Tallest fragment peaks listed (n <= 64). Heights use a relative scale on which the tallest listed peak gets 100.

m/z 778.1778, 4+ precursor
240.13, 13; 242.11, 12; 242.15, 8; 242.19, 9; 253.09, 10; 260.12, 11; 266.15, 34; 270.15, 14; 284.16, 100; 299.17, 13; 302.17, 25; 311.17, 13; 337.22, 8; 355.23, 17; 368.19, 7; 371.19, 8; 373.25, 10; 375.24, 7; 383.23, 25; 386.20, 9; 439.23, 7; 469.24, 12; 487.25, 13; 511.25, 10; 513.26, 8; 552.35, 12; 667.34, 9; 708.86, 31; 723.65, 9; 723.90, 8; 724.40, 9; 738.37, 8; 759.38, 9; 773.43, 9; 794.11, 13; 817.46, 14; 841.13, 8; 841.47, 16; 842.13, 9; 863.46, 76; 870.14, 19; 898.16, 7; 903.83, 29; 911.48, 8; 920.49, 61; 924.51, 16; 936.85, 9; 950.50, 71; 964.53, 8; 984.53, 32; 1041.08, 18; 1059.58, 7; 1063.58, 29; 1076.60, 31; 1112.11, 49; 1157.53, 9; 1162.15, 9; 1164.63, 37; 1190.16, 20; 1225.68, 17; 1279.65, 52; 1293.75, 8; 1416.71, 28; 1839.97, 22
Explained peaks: y3 +TVR 375.24, y5 +YE 667.34, y7 +PV 863.46, y8 +S 950.50, y9 +L 1063.58, y10 +T 1164.63, y11 +D 1279.65, y12 +H 1416.71, y12^2 708.86, y17 1839.97, y17^2 920.49, y18^2 +K 984.53, y19^2 +L 1041.08, y20^2 +A 1076.60, y21^2 +A 1112.11, y23^2 +GV 1190.16, y24^2 +A 1225.68, y24^3 817.46, y25^3 +A 841.13, y26^3 +S 870.14, y27^3 +T 903.83, y28^3 +V 936.85, b3 +LST 302.17, y4-NH3 487.25, y17-H2O^2 911.48, b3-H2O 284.16, b4-H2O 383.23, b21-H2O^2 964.53, int PAA 240.13, int TSA-H2O 242.11, int VAA 242.15, int LK 242.19, int HD 253.09, int TSA 260.12, int AAGV 299.17, int PAAA 311.17, int VAAL 355.23, y25^3 isotope 841.47
Interpretation: LSTVTSAAGVAALKPAAAIHDTLSPVYETVR
Conf.: 0.99
Modified residues: none
Matched intensity: 78%
Bonds covered: 19 of 30
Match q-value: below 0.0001
Source protein: Uroporphyrinogen decarboxylase (hemE, A1B852)
Residues: 96-126
Taxon: Paracoccus denitrificans
Stretches of unproven order: L1-T3, G9-V10, P15-I19, P25-V26, Y27-E28, T29-R31

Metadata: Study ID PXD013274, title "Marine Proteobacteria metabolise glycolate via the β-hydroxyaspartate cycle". Source organism: Paracoccus denitrificans PD1222. Conditions of this sample: strain: PD1222; material: cells; time: mid-exponential phase; extract: SDS lysate, tryptic peptides (SP3). The proteins were cleaved with trypsin. Data were collected on Q Exactive.